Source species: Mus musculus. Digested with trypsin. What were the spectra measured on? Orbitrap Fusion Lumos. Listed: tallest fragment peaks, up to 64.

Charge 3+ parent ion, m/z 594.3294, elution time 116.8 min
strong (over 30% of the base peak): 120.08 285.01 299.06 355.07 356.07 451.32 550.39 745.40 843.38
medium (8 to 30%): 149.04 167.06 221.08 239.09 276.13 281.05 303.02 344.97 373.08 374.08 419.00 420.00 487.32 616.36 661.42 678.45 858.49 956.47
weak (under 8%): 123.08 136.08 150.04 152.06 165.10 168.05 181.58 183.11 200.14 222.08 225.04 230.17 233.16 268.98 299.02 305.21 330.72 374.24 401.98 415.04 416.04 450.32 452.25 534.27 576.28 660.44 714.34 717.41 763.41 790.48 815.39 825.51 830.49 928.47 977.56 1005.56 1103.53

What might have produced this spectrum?
[+304.2071]-S[+79.9663]LEELFQVK[+304.2071]
Estimated confidence: 99%
Alternatives: none found

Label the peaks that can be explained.
120.08 = imm(F), 305.21 = intact tag, 451.32 = y1, 487.32 = b2-H3PO4, 550.39 = y2, 616.36 = b3-H3PO4, 660.44 = y3-H2O, 661.42 = y3-NH3, 678.45 = y3, 714.34 = b3, 745.40 = b4-H3PO4, 815.39 = a4, 825.51 = y4, 843.38 = b4, 858.49 = b5-H3PO4, 928.47 = a5, 956.47 = b5, 1005.56 = b6-H3PO4, 1103.53 = b6

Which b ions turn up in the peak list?
b3, b4, b5 and b6.